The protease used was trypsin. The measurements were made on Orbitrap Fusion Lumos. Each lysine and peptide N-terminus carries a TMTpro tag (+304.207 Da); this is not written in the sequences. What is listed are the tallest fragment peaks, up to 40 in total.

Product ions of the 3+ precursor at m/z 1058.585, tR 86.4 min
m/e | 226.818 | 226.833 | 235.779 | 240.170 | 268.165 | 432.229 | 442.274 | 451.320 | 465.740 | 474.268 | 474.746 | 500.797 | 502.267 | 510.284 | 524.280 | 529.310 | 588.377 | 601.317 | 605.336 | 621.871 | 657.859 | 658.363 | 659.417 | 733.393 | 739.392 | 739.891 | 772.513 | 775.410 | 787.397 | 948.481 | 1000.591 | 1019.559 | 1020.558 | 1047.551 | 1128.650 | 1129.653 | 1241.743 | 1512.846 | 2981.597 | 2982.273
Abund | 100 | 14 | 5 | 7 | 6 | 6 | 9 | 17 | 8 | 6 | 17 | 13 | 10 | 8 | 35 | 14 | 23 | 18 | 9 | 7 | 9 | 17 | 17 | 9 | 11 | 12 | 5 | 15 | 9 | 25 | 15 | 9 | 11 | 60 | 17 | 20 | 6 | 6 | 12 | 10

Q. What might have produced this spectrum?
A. HYQTNVPGIYAIGDVIAGPMLAHK
Confidence in the match: near certain, 99%

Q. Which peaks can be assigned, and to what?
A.
* 451.320 = y1
* 588.377 = y2
* 659.417 = y3
* 1000.591 = y6
* 500.797 = y6²⁺
* 529.310 = y7²⁺
* 1128.650 = y8
* 1241.743 = y9
* 1512.846 = y12
* 442.274 = b1
* 605.336 = b2
* 733.393 = b3
* 948.481 = b5
* 474.746 = b5²⁺
* 1047.551 = b6
* 524.280 = b6²⁺
* 601.317 = b8²⁺
* 657.859 = b9²⁺
* 739.392 = b10²⁺
* 465.740 = b5-H2O²⁺
* 1019.559 = a6
* 268.165 = int(PGI)
* 502.267 = int(PGIYA)
* 739.891 = b10²⁺ iso1
* 1020.558 = a6 iso1
* 1129.653 = y8 iso1

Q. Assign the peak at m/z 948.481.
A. m/z 948.481 = b5; the first 5 residues (HYQTN), charge 1+.

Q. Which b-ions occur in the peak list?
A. b1, b2, b3, b5, b6, b8, b9 and b10.